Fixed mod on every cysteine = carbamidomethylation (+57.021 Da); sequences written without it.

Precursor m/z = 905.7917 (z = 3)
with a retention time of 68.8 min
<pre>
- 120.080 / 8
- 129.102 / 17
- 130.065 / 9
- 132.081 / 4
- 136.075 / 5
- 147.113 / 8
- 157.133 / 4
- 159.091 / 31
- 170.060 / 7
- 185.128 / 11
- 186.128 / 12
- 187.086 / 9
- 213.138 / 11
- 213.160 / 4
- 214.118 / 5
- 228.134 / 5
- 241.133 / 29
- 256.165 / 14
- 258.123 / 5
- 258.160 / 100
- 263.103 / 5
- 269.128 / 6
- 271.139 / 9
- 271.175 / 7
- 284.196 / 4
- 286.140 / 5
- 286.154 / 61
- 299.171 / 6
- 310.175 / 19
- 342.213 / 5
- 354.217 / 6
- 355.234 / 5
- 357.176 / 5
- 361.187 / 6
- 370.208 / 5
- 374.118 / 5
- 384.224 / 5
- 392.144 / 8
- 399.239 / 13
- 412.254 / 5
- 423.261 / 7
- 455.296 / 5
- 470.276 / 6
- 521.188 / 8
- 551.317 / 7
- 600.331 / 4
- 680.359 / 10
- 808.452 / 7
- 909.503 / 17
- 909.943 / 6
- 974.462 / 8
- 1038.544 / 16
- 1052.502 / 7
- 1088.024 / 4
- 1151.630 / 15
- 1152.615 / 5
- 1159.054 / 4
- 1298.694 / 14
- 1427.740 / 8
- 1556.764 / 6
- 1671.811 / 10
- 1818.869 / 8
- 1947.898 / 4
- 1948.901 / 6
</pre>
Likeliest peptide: WVLAAAGVEFDEEFLETKEQLYK [near certain, 99%]
Theoretical neutral mass: 2714.3479 Da
Precursor mass error: +2.0 ppm
Intensity explained: 79%
Backbone bonds with an ion: 20 of 22
Ions assigned:
ion	m/z
immonium F	120.080
y(1)-18	129.102
immonium Y	136.075
y(1)	147.113
internal LA-28	157.133
immonium W	159.091
internal LA	185.128
internal VL	213.160
internal AAA	214.118
internal AGV	228.134
internal LAA	256.165
a(2)	258.160
internal FD	263.103
internal AAAG	271.139
internal VLA	284.196
internal GVE	286.140
b(2)	286.154
internal AAGV	299.171
y(2)	310.175
internal VLAA	355.234
internal AGVE	357.176
internal DEE	374.118
internal EFD	392.144
b(3)	399.239
y(3)	423.261
b(4)	470.276
internal EFDE	521.188
y(4)	551.317
y(5)	680.359
y(6)	808.452
y(7)	909.503
y(14)^2+	909.943
y(15)^2+	974.462
y(8)	1038.544
y(17)^2+	1052.502
y(18)^2+	1088.024
y(9)	1151.630
y(20)^2+	1159.054
y(10)	1298.694
y(11)	1427.740
y(12)	1556.764
y(13)	1671.811
y(14)	1818.869
y(15)	1947.898
y(15) isotope	1948.901

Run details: The sample was obtained from Homo sapiens. Sample conditions: clinical group: histologically normal; time: fetal; material: testis; extract: basic reversed-phase peptide fractionation; method: basic reversed-phase fractionation, LTQ Orbitrap Elite; fraction: 26. Proteins were digested with trypsin. Fragmentation | HCD.